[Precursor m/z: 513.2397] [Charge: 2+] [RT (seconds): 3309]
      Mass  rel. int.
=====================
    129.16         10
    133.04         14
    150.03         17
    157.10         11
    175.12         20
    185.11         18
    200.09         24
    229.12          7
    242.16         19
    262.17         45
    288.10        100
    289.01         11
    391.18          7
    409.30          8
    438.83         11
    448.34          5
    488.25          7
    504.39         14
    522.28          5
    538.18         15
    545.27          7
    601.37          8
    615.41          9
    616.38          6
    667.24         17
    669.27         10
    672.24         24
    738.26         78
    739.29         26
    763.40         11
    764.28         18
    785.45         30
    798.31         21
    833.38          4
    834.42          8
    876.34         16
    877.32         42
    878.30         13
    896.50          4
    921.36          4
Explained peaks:
175.12,y1
262.17,y2
391.18,y3
538.18,y4
667.24,y5
738.26,y6
288.10,b2
488.25,b4
764.28,b6
157.10,y1-H2O
504.39,parent-H2O++
739.29,y6 isotope
Leading candidate: (+43.01)-MIAEFESR (80%); alternatively other (20%)

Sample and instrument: The digest was prepared with trypsin. The instrument was Orbitrap Fusion, and the fragmentation method was HCD. Low-resolution MS/MS; allow 0.5 m/z on fragment masses.